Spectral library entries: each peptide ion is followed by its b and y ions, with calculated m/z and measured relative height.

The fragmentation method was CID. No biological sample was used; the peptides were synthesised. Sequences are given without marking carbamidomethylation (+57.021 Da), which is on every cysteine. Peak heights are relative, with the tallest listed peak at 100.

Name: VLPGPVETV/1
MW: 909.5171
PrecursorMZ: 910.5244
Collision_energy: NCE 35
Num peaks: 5
544.298 2 y5
563.355 2 b6
692.398 3 b7
698.372 100 y7
793.445 5 b8

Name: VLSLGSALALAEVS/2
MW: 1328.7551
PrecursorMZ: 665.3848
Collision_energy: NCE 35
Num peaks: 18
205.118 10 y2
300.192 20 b3
334.161 10 y3
405.198 35 y4
413.276 20 b4
518.282 30 y5
557.329 35 b6
589.319 40 y6
628.366 50 b7
702.403 5 y7
741.451 25 b8
773.440 10 y8
812.488 30 b9
917.494 5 y10
925.572 100 b10
996.609 30 b11
1125.651 80 b12
1224.720 5 b13

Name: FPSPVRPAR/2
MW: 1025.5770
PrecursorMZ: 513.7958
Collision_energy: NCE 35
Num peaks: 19
175.119 20 y1
245.128 18 b2
246.156 2 y2
332.160 14 b3
343.209 33 y3
348.219 51 y6++
391.221 1 b7++
391.735 53 y7++
426.740 3 b8++
429.213 33 b4
440.262 100 y8++
499.310 31 y4
528.282 1 b5
598.378 1 y5
684.383 24 b6
695.431 27 y6
782.463 20 y7
852.473 45 b8
879.516 3 y8

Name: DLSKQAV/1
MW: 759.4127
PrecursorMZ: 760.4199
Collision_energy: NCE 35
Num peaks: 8
316.150 9 b3
317.182 6 y3
444.245 26 b4
445.277 17 y4
532.309 21 y5
572.304 83 b5
643.341 100 b6
645.393 35 y6

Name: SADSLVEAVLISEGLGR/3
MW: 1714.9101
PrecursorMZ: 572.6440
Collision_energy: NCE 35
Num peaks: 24
232.140 42 y2
274.103 8 b3
309.664 8 y6++
345.224 21 y3
366.206 12 y7++
402.246 100 y4
422.748 12 y8++
472.282 8 y9++
474.219 25 b5
507.801 12 y10++
531.289 63 y5
618.321 79 y6
621.856 17 y12++
678.398 8 y13++
702.330 21 b7
721.914 8 y14++
731.405 54 y7
773.368 17 b8
779.428 25 y15++
844.489 17 y8
872.436 58 b9
985.520 33 b10
1098.604 21 b11
1371.700 12 b14

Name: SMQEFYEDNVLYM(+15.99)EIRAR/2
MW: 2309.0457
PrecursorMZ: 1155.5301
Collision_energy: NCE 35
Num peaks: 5
515.341 25 y4
640.843 100 y10++
917.943 50 y14++
1030.382 25 b8
1280.678 75 y10